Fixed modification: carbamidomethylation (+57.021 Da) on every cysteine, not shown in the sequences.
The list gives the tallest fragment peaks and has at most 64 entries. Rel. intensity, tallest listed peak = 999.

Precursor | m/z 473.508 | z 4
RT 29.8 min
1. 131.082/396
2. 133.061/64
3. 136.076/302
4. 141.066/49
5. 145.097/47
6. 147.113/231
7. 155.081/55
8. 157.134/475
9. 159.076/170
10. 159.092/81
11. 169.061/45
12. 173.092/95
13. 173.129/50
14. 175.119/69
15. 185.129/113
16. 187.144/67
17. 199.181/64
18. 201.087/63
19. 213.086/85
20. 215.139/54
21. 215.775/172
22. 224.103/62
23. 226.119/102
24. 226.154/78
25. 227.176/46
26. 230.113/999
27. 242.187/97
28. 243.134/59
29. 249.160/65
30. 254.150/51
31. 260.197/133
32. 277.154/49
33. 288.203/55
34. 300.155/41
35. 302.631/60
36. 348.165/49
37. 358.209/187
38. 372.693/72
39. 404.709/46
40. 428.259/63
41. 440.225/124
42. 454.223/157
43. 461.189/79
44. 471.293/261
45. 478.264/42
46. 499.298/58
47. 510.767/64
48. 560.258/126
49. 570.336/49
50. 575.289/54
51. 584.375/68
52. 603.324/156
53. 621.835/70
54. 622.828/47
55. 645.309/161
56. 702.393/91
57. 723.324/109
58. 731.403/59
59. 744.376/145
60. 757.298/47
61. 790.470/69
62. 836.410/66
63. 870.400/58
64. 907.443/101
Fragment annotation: 131.082 int GT-CO, 133.061 y1+, 136.076 imm. Y, 141.066 int GT-H2O, 157.134 a2+, 159.076 int GT, 185.129 b2+, 187.144 int TL-CO, 199.181 int LL-CO, 213.086 y2-NH3+, 215.139 int TL, 215.775 b6+++, 226.154 int KP, 227.176 int LL, 230.113 y2+, 242.187 int LK, 243.134 int LE, 249.160 int YL-CO, 277.154 int YL, 300.155 int LAD, 358.209 y3+, 372.693 b7++, 454.223 b8++, 461.189 int ADHH, 471.293 y4+, 510.767 b9++, 575.289 b10++, 584.375 y5+, 645.309 b6+, 744.376 b7+, 907.443 b8+
Match: ALADHHVYLEGTLLKPN (near certain)
Formula: C86H135N23O25 | Explained intensity: 65% | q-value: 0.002 | Termini: one end was not made by the enzyme | Order not fixed by the main ion series: A1-L2, A3-H6, G11-T12

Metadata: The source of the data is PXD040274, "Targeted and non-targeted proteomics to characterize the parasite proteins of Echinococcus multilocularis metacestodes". The biological source of the sample is Echinococcus multilocularis. Sample conditions: material: metacestode vesicle tissue; method: nanoLC C18, Q Exactive, data-dependent label-free. Protease: trypsin. Frag. method: HCD.